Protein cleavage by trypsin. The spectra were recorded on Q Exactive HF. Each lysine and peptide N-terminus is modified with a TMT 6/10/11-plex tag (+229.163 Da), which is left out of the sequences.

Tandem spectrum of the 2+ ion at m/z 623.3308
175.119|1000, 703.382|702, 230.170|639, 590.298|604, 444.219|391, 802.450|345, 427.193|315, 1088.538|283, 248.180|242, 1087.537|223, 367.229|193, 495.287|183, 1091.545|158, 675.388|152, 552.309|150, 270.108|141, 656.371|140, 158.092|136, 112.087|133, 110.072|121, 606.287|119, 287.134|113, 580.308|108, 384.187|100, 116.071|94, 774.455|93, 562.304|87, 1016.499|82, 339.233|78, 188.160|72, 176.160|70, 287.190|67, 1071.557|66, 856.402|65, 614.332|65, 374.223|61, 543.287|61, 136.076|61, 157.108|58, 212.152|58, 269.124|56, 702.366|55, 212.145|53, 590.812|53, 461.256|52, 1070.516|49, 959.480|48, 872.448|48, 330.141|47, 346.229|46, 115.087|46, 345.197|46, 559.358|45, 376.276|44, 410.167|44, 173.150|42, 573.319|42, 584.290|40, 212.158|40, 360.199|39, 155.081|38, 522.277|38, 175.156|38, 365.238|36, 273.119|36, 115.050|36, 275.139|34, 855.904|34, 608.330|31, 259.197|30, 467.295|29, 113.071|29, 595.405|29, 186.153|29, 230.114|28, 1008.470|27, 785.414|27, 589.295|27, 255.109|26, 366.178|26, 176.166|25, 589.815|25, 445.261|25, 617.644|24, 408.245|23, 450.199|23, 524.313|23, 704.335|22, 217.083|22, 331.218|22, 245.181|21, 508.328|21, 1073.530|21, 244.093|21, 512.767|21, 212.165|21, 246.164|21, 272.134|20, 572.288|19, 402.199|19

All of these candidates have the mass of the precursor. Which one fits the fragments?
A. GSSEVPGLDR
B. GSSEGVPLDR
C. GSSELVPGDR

(C)

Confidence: very strong
Explained peaks: y1 at 175.119; b5 at 703.382; whole tag at 230.170; b4 at 590.298; y4 at 444.219; b6 at 802.450; y4-NH3 at 427.193; a5 at 675.388; int PGD at 270.108; y6 at 656.371; y1-NH3 at 158.092; immonium R-NH3 at 112.087; a6 at 774.455; a4 at 562.304; b1 at 287.190; b9 at 1071.557; precursor-H2O^2 at 614.332; b2 at 374.223; y5 at 543.287; y1-H2O at 157.108; b3 at 461.256; y9 at 959.480; y8 at 872.448; y3-NH3 at 330.141; a2 at 346.229; int PG at 155.081; y2-NH3 at 273.119; a1 at 259.197; y7 at 785.414; int SE at 217.083; y2-H2O at 272.134; b4-H2O at 572.288